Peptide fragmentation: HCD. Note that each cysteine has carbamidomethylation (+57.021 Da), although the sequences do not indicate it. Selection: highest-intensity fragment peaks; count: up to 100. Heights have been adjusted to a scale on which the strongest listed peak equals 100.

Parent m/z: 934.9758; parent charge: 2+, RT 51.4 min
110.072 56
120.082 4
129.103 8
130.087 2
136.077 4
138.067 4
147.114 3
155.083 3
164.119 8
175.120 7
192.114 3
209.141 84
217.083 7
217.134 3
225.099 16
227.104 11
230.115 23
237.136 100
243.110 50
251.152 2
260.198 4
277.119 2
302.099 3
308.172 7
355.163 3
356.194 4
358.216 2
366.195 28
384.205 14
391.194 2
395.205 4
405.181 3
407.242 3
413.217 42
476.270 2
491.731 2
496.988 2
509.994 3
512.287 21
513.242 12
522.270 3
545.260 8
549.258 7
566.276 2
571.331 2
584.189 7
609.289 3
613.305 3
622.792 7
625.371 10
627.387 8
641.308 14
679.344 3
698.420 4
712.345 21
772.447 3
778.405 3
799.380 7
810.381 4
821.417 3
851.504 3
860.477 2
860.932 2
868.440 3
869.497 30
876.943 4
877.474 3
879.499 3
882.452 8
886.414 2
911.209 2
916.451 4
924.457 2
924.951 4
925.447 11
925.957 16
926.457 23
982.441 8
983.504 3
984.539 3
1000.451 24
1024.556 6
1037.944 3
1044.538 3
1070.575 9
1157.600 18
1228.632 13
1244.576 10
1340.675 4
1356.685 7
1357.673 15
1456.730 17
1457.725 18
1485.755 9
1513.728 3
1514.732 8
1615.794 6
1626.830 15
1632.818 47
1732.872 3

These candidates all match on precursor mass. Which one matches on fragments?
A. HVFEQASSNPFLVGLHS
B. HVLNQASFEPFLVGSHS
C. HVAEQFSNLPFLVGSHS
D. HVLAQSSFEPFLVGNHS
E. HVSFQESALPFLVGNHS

Best fit: A

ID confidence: firm, 99%
Interpreted peaks: 110.072 = immonium H | 120.082 = immonium F | 209.141 = a2+ | 225.099 = y2-H2O+ | 237.136 = b2+ | 243.110 = y2+ | 251.152 = int(LH) | 277.119 = int(FE) | 308.172 = int(GLH) | 356.194 = y3+ | 358.216 = int(PFL) | 366.195 = b3-H2O+ | 384.205 = b3+ | 395.205 = y4-H2O+ | 405.181 = int(FEQ) | 407.242 = int(VGLH) | 413.217 = y4+ | 491.731 = b9-H2O++ | 512.287 = y5+ | 513.242 = b4+ | 549.258 = b10++ | 622.792 = b11++ | 625.371 = y6+ | 627.387 = int(PFLVGL) | 641.308 = b5+ | 679.344 = b12++ | 712.345 = b6+ | 772.447 = y7+ | 799.380 = b7+ | 869.497 = y8+ | 882.452 = b16++ | 886.414 = b8+ | 925.957 = precursor-H2O++ | 926.457 = precursor-NH3++ | 982.441 = b9-H2O+ | 1000.451 = b9+ | 1070.575 = y10+ | 1157.600 = y11+ | 1228.632 = y12+ | 1244.576 = b11+ | 1356.685 = y13+ | 1357.673 = b12+ | 1456.730 = b13+ | 1457.725 = b13+ M+1 | 1485.755 = y14+ | 1513.728 = b14+ | 1615.794 = y15-NH3+ | 1626.830 = b15+ | 1632.818 = y15+